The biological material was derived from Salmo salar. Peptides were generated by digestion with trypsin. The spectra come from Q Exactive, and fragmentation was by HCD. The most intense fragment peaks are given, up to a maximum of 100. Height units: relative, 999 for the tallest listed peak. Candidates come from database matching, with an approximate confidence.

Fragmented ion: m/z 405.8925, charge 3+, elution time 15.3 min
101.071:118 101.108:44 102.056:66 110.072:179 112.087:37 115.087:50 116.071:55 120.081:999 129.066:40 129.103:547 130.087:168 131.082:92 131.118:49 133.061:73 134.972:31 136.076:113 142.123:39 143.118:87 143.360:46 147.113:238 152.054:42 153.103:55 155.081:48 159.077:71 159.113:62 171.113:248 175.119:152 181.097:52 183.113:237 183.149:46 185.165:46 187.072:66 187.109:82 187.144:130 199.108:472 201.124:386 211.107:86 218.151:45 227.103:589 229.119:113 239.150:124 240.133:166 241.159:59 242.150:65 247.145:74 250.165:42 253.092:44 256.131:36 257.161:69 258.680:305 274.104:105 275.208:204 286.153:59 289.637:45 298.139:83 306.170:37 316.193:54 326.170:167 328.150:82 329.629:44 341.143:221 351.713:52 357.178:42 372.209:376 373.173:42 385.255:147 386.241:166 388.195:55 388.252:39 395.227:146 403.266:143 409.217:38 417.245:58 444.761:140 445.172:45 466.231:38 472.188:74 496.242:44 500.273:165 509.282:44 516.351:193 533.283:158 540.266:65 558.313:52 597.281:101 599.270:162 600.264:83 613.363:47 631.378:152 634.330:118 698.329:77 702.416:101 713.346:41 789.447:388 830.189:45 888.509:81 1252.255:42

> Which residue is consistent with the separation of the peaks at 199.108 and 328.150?
Peak-to-peak difference 129.042; matches glutamate (E), residue mass 129.043.

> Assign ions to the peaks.
m/z 147.113: y1+
m/z 275.208: y2+
m/z 403.266: y3+
m/z 516.351: y4+
m/z 258.680: y4++
m/z 631.378: y5+
m/z 316.193: y5++
m/z 702.416: y6+
m/z 351.713: y6++
m/z 789.447: y7+
m/z 395.227: y7++
m/z 888.509: y8+
m/z 444.761: y8++
m/z 509.282: y9++
m/z 372.209: y10+++
m/z 199.108: b2+
m/z 328.150: b3+
m/z 129.103: y1-H2O+
m/z 130.087: y1-NH3+
m/z 385.255: y3-H2O+
m/z 386.241: y3-NH3+
m/z 250.165: y4-NH3++
m/z 613.363: y5-H2O+
m/z 500.273: y9-H2O++
m/z 181.097: b2-H2O+
m/z 496.242: b5-H2O+
m/z 171.113: a2+
m/z 274.104: internal-SAD
m/z 326.170: internal-PEV
m/z 357.178: internal-DLQ
m/z 373.173: internal-VSAD
m/z 599.270: internal-PEVSAD
m/z 101.071: imm(Q)
m/z 101.108: imm(K)
m/z 102.056: imm(E)

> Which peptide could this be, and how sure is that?
TPEVSADLQKK
Probability: 99%